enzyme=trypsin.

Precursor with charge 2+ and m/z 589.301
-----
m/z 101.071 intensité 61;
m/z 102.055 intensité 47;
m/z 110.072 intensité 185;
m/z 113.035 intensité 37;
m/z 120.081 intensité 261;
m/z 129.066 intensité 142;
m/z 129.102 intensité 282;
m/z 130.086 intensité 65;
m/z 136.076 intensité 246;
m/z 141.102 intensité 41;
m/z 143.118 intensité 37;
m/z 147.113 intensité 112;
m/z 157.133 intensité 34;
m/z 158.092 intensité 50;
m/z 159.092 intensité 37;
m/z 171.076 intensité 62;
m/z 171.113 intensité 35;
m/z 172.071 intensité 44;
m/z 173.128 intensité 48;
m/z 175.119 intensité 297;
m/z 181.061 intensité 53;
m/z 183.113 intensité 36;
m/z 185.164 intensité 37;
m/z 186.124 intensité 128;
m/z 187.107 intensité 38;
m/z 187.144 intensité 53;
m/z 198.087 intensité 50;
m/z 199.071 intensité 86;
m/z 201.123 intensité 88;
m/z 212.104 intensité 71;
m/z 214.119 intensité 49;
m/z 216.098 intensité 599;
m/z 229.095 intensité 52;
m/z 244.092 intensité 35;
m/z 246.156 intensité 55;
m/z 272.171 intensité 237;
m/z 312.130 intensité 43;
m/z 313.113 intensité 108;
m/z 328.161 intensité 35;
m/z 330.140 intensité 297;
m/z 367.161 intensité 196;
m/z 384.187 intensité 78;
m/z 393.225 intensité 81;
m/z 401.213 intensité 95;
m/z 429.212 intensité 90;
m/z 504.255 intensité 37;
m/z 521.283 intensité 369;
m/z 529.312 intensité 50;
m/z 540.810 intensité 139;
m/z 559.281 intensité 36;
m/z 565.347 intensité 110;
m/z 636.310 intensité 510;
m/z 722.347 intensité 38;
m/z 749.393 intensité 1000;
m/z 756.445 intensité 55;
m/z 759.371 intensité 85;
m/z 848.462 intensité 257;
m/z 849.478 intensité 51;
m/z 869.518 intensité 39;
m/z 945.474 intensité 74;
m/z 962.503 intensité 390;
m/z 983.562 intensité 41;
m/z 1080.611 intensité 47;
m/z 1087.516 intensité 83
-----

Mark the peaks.
175.119 [y1 +R], 246.156 [y2 +A], 393.225 [y3 +F], 521.283 [y4 +Q], 636.310 [y5 +D], 749.393 [y6 +I], 848.462 [y7 +V], 962.503 [y8 +N], 216.098 [b2 +TN], 330.140 [b3 +N], 429.212 [b4 +V], 158.092 [y1-NH3], 504.255 [y4-NH3], 945.474 [y8-NH3], 198.087 [b2-H2O], 199.071 [b2-NH3], 312.130 [b3-H2O], 313.113 [b3-NH3], 401.213 [a4], 186.124 [internal NV-CO], 214.119 [internal NV], 229.095 [internal NN], 244.092 [internal DQ], 328.161 [internal NNV], 101.071 [Imm-Q], 120.081 [Imm-F]

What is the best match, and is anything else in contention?
1. TNNVIDQFAR (almost certain, 99%)

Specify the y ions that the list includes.
y1, y2, y3, y4, y5, y6, y7 and y8.

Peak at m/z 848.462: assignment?
It is y7 at m/z 848.462: the last 7 residues (VIDQFAR), charge 1+.